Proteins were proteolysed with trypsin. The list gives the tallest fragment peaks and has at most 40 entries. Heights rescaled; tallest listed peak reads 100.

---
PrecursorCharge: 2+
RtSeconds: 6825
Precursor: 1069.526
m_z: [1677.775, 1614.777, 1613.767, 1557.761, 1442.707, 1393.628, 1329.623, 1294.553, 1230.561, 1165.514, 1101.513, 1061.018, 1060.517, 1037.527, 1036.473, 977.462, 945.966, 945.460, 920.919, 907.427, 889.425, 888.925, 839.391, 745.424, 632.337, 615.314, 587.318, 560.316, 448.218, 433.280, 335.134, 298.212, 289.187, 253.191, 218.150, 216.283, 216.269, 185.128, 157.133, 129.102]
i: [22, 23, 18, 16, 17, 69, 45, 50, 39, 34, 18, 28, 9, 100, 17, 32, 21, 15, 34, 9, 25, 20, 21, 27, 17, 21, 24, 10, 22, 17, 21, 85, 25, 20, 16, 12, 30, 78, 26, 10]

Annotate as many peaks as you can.
precursor-CH4SO++ (1037.527); b3 (298.212); b2 (185.128); y12 (1393.628); y11 (1294.553); y12-CH4SO (1329.623); y11-CH4SO (1230.561); y10 (1165.514); y16++ (920.919); y17++ (977.462); precursor-NH3++ (1061.018); b7 (745.424); a2 (157.133); y3 (289.187); y8-H2O (889.425); y15-CH4SO isotope (1614.777); int. LYGN (448.218); y15 (1677.775); int. YGN (335.134); y17-CH4SO++ isotope (945.966); y15++ (839.391); b6-NH3 (615.314); y16-CH4SO++ (888.925); y15-CH4SO (1613.767); y10-CH4SO (1101.513); y9 (1036.473); y13-CH4SO (1442.707); b6 (632.337); y2 (218.150); y17-CH4SO++ (945.460); y1-H2O (129.102); y5 (560.316); y8 (907.427); precursor-H2O++ (1060.517)

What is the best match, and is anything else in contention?
ALLYGNIVEEEEAM(+15.99)RDAAK
Chance of being right: 99%
Other candidates: none in contention

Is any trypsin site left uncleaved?
1; cleavage was missed after R15.

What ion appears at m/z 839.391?
The signal at m/z 839.391 corresponds to y15++, namely the last 15 residues (GNIVEEEEAMRDAAK), charge 2+.